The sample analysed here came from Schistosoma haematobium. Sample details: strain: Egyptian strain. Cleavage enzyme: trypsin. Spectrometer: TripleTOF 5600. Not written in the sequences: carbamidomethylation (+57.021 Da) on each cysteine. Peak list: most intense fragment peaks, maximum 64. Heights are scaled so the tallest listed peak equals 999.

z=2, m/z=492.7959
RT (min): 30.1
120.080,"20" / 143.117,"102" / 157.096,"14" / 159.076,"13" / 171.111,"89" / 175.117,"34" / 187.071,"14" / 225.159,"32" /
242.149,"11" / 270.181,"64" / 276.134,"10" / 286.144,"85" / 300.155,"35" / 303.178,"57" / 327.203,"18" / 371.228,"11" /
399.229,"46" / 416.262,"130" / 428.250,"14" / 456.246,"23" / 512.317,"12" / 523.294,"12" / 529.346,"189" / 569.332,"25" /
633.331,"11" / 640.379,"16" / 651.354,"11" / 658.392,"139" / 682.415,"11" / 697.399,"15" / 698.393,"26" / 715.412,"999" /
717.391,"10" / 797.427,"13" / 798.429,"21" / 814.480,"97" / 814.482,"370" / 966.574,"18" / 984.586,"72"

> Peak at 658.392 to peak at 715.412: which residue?
The spacing comes out at 57.020. That corresponds to glycine (G), residue mass 57.021.

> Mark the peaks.
y1 +R at 175.117; y2 +Q at 303.178; y3 +I at 416.262; y4 +I at 529.346; y5 +E at 658.392; y6 +G at 715.412; y7 +V at 814.480; b2 +GL at 171.111; b3 +V at 270.181; b4 +G at 327.203; b5 +E at 456.246; b6 +I at 569.332; b7 +I at 682.415; y4-NH3 at 512.317; y5-H2O at 640.379; y6-H2O at 697.399; y6-NH3 at 698.393; a2 at 143.117; a5 at 428.250; precursor at 984.586; int(VG) at 157.096; int(GE-CO) at 159.076; int(GE) at 187.071; int(IQ) at 242.149; int(GEI) at 300.155

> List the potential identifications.
GLVGEIIQR - 99%

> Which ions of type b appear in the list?
b2, b3, b4, b5, b6 and b7.

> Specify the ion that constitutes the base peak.
The peak at m/z 715.412 is assigned to y6, which represents the last 6 residues (GEIIQR), charge 1+.